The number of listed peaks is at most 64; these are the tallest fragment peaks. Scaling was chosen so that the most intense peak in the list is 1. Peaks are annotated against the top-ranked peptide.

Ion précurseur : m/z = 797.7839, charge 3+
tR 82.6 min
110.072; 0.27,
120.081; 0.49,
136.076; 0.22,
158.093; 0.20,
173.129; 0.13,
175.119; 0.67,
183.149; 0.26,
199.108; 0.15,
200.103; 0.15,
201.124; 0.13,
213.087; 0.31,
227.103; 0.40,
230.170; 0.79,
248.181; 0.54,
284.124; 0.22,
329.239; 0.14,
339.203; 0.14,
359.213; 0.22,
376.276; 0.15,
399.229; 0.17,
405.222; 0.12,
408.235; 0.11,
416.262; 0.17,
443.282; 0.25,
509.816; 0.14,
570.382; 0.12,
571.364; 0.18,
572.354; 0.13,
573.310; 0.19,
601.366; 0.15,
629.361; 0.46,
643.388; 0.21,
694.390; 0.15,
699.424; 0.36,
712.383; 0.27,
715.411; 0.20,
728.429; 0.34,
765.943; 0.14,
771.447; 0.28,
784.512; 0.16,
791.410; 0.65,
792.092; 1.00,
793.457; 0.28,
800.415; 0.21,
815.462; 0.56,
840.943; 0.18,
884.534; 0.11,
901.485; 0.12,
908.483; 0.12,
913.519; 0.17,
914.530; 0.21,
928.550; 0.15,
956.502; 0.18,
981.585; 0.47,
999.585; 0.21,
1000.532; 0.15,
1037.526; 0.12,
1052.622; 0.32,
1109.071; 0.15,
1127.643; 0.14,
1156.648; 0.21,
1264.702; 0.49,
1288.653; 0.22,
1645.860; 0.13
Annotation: 158.093 (y1-NH3) | 175.119 (y1) | 230.170 (cleaved tag) | 284.124 (internal-PDA) | 329.239 (b1) | 339.203 (internal-PIQ) | 443.282 (b2) | 572.354 (y5) | 601.366 (a3) | 629.361 (b3) | 643.388 (y6) | 728.429 (b4) | 771.447 (y7) | 815.462 (b5) | 884.534 (y8) | 928.550 (b6) | 981.585 (y9) | 999.585 (b7) | 1052.622 (y10) | 1127.643 (b8) | 1264.702 (y12)
Candidate: (tmt)-VNWVSIAQPDAPIQAAVQVR (prob. 0.99)
Modifications: a TMT 6/10/11-plex tag on the N-terminus | Formula: C105[13C]4H176N29[15N]O30 | Backbone bonds with an ion: 15 of 19 | Taxon: Synechococcus elongatus | Observed mass: 2390.330 Da

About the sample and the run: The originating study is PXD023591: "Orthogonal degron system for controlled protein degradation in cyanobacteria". Species of origin: Synechococcus elongatus PCC 7942 = FACHB-805. The study installs and optimizes an orthogonal degron system for inducible, controlled protein degradation in the cyanobacterium Synechococcus elongatus PCC 7942. Proteome-wide effects were assessed by TMT-labelled quantitative proteomics comparing uninduced cultures with cultures induced for 2 h and 4 h, three replicates each, all multiplexed in one run. Sample details: strain: PCC 7942; method: TMT labelling, nanoLC-MS/MS Q Exactive HF-X, HCD DDA; mixed conditions: uninduced, 2 h induced, 4 h induced degron system (3 replicates each). Protein cleavage by trypsin.